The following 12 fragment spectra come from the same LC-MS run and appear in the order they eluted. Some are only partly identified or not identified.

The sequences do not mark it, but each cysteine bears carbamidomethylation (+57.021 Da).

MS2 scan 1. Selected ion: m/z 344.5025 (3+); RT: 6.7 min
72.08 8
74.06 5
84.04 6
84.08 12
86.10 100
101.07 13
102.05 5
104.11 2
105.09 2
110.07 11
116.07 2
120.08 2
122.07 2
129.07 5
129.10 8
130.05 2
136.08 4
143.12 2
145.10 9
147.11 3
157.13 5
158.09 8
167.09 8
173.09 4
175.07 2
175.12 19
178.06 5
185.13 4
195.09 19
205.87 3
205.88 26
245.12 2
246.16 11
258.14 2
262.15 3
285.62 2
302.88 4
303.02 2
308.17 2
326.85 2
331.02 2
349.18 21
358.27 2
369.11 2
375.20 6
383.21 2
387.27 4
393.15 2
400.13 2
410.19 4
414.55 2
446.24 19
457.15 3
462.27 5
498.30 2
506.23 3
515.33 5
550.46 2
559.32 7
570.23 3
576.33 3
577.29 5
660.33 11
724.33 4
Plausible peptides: {"LGHM(ox)DLSSR": 0.99}
Protein: Leucyl-cystinyl aminopeptidase (Lnpep, Q8C129)
Species: Mus musculus
Stretches of unproven order: L1-H3
Peak annotations:
mz,ion
86.10,imm. L/I
349.18,y3
195.09,int GH
175.12,y1
110.07,imm. H
660.33,y6-CH4SO
158.09,y1-NH3
167.09,int GH-CO
462.27,y4
577.29,y5
724.33,y6
457.15,int GHM(ox)D
506.23,b5-CH4SO
570.23,b5
262.15,y2
175.07,int SS
143.12,a2
245.12,y2-NH3
285.62,b5++
400.13,int HM(ox)D
308.17,b3

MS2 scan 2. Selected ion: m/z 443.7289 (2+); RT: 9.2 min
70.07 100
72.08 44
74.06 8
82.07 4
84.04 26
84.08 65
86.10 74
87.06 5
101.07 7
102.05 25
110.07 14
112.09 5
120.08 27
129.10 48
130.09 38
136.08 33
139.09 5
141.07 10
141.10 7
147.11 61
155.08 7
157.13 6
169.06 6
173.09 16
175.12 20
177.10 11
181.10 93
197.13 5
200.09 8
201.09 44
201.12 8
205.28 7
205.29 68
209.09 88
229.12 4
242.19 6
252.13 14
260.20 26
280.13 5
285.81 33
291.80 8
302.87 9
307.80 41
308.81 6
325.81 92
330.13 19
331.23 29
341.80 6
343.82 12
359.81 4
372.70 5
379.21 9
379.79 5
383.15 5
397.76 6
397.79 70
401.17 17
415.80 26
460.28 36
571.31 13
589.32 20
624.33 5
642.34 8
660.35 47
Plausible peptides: {"EPAEEALK": 0.99}
Protein: Trinucleotide repeat-containing gene 6C protein (Tnrc6c, Q3UHC0)
Species: Mus musculus
Stretches of unproven order: none
Peak annotations:
mz,ion
70.07,imm. P
209.09,b2-H2O
86.10,imm. L/I
84.08,imm. K-NH3
147.11,y1
129.10,y1-H2O
660.35,y6
130.09,y1-NH3
460.28,y4
331.23,y3
84.04,imm. E-H2O
260.20,y2
102.05,a1
589.32,y5
330.13,int AEE
401.17,int AEEA
571.31,y5-H2O
379.21,y7++
642.34,y6-H2O
242.19,y2-H2O
280.13,b3-H2O

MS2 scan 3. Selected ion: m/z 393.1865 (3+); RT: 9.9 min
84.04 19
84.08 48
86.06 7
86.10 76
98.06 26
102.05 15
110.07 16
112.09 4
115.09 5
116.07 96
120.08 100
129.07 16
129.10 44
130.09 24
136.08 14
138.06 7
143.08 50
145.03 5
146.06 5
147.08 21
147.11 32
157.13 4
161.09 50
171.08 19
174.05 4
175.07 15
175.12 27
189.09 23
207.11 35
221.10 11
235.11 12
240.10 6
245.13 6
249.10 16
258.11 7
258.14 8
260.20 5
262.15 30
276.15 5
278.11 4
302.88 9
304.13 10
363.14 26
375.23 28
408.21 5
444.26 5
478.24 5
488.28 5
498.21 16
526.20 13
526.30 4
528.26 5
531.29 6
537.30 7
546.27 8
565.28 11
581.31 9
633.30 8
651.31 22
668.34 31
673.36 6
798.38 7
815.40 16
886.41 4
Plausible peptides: {"TSSSYSKFDR": 0.35, "something unlisted": 0.65}
Peak annotations:
mz,ion
120.08,imm. F
161.09,a2
84.08,imm. K-NH3
175.12,y1
189.09,b2
171.08,b2-H2O
815.40,y6
136.08,imm. Y
526.20,b5
258.11,b3-H2O
798.38,y6-NH3
408.21,y6++
112.09,imm. R-NH3

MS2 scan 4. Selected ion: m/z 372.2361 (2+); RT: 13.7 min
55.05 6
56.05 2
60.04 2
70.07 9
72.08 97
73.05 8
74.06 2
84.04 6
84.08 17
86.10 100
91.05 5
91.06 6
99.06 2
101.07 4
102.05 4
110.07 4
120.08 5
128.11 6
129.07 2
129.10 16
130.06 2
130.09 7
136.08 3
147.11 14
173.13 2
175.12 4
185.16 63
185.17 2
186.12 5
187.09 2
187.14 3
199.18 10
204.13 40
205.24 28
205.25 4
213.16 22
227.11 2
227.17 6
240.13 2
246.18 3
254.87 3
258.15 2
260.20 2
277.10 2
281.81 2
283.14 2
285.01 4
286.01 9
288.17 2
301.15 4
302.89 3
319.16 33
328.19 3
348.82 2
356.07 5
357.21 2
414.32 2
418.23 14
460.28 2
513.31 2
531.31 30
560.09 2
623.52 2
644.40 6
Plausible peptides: {"VLLVDGK": 0.95}
Protein: Alpha-2-macroglobulin (A2M, Q7SIH1)
Species: Bos taurus
Stretches of unproven order: none
Peak annotations:
mz,ion
86.10,imm. L/I
72.08,imm. V
185.16,a2
204.13,y2
319.16,y3
531.31,y5
213.16,b2
84.08,imm. K-NH3
129.10,y1-H2O
147.11,y1
418.23,y4
199.18,int LL-CO
130.09,y1-NH3
644.40,y6
227.17,int LL
186.12,y2-H2O
301.15,y3-H2O
328.19,int LVD
513.31,y5-H2O

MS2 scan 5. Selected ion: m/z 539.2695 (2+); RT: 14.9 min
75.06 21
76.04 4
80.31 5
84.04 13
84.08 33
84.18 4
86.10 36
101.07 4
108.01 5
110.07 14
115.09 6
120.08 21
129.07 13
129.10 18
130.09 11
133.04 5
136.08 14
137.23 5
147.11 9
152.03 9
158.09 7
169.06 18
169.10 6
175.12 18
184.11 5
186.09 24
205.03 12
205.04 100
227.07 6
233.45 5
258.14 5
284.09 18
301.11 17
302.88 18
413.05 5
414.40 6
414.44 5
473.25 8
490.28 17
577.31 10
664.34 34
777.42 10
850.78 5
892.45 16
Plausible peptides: {"GQDLSSPAFR": 0.98}
Protein: Thrombospondin-1 (Thbs1, P35441)
Species: Mus musculus
Stretches of unproven order: G1-Q2, P7-F9
Peak annotations:
mz,ion
86.10,imm. L/I
664.34,y6
186.09,b2
120.08,imm. F
169.06,b2-NH3
284.09,b3-NH3
175.12,y1
301.11,b3
490.28,y4
892.45,y8
84.04,imm. Q-NH3
577.31,y5
777.42,y7
473.25,y4-NH3
158.09,a2
169.10,int PA
101.07,imm. Q

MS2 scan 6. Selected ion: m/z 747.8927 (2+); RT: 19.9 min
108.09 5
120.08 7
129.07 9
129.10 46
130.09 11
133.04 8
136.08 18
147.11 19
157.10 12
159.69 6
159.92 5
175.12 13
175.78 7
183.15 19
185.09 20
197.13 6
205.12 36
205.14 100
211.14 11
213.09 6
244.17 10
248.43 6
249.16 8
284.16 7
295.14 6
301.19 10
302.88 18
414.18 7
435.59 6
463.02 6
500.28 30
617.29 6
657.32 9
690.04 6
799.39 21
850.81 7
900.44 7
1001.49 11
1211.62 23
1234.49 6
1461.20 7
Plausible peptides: {"SPVPITTPSDPIDR": 0.99}
Protein: Acetyl-CoA carboxylase 2 (Acacb, E9Q4Z2)
Species: Mus musculus
Stretches of unproven order: S1-P2, P4-I5, P8-D10, P11-D13
Peak annotations:
mz,ion
500.28,y4
1211.62,y11
799.39,y7
185.09,b2
175.12,y1
157.10,a2
1001.49,y9
900.44,y8
284.16,b3

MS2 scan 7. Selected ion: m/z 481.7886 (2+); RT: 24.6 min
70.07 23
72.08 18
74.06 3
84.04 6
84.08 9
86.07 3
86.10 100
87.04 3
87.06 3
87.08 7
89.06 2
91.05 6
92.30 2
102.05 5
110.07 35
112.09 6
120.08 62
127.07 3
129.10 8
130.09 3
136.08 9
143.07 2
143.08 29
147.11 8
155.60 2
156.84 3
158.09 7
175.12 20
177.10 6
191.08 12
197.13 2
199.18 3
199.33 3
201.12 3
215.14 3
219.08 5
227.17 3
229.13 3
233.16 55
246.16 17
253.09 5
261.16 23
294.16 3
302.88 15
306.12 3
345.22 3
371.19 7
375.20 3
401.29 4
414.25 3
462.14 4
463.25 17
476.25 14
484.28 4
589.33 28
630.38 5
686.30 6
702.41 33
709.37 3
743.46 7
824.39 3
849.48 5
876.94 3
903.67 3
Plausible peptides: {"LFILTEAR": 0.98}
Protein: Isoleucine--tRNA ligase, cytoplasmic (Iars1, Q8BU30)
Species: Mus musculus
Stretches of unproven order: none
Peak annotations:
mz,ion
86.10,imm. L/I
120.08,imm. F
233.16,a2
702.41,y6
589.33,y5
261.16,b2
175.12,y1
246.16,y2
476.25,y4
158.09,y1-NH3
112.09,imm. R-NH3
84.04,imm. E-H2O
102.05,imm. E
849.48,y7
375.20,y3
199.18,int IL-CO
215.14,int LT
229.13,y2-NH3
74.06,imm. T
227.17,int IL
197.13,int LT-H2O

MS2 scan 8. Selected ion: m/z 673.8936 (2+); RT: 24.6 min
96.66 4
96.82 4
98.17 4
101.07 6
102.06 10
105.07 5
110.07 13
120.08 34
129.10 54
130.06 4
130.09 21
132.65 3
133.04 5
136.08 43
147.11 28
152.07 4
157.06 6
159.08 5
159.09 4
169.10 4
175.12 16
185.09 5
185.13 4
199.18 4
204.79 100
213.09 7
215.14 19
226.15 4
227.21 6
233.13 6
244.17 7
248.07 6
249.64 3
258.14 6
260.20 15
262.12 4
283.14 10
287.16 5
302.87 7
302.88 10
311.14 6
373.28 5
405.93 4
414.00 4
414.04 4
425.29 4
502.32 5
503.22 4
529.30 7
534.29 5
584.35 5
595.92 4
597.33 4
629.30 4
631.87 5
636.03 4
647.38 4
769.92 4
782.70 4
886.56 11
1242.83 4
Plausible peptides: no reliable match

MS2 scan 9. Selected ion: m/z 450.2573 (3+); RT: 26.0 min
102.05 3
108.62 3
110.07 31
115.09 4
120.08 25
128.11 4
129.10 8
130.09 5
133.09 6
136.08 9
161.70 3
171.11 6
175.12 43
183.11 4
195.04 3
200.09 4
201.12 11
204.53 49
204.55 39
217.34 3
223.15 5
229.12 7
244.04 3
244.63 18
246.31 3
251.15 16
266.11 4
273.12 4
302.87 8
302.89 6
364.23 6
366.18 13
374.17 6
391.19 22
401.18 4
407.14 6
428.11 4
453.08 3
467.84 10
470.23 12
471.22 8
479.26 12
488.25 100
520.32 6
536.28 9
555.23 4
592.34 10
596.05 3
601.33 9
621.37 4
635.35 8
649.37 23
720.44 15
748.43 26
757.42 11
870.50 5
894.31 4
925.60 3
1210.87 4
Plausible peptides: {"LDLHLGVLPTDR": 0.98}
Protein: Protein phosphatase 1 regulatory subunit 3A (Ppp1r3a, Q99MR9)
Species: Mus musculus
Stretches of unproven order: L1-D2, L3-H4, T10-D11
Peak annotations:
mz,ion
488.25,y4
175.12,y1
110.07,imm. H
748.43,b7
649.37,b6
391.19,y3
244.63,y4++
251.15,int LH
720.44,a7
366.18,int DLH
470.23,y4-H2O
479.26,b4
201.12,a2
757.42,y7
592.34,b5
601.33,y5
471.22,y4-NH3
229.12,b2
171.11,int LG
374.17,y3-NH3
364.23,int LHL
223.15,int LH-CO
870.50,y8
273.12,y2-NH3
621.37,a6

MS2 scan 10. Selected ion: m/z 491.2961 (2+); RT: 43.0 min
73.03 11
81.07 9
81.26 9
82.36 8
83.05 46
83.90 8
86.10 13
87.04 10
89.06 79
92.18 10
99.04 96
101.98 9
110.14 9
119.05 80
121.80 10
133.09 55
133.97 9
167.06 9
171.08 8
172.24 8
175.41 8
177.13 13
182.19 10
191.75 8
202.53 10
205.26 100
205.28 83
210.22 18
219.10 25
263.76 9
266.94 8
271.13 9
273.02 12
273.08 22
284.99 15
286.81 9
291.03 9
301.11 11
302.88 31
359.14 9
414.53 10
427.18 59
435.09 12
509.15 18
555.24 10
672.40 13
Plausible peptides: no peptide assigned

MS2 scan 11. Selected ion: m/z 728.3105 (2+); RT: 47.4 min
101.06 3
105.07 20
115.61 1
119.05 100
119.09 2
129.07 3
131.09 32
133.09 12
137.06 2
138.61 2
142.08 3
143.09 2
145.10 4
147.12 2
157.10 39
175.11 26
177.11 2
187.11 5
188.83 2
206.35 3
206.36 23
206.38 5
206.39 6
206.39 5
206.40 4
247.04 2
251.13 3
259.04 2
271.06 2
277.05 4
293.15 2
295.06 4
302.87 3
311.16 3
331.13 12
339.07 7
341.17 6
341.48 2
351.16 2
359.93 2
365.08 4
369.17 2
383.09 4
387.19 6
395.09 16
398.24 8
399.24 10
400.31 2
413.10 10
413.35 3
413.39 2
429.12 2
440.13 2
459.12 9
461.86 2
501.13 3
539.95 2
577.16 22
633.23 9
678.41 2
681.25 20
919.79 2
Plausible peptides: not identified

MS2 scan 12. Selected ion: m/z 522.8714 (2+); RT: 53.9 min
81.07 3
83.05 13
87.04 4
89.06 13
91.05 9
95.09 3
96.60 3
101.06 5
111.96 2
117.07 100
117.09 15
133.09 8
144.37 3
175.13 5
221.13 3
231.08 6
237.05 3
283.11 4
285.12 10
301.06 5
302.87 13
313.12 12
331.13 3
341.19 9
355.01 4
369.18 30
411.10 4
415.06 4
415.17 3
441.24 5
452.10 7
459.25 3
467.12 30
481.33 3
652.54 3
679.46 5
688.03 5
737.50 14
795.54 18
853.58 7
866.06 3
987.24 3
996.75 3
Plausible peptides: no confident match

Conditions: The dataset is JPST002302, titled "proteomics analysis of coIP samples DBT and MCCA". The sample originates from Mus musculus. Recorded for this sample: genotype: wild type; treatment: IgG control pull-down. Digestion protease: trypsin. Instrument used: Q Exactive. Fragmentation used: HCD.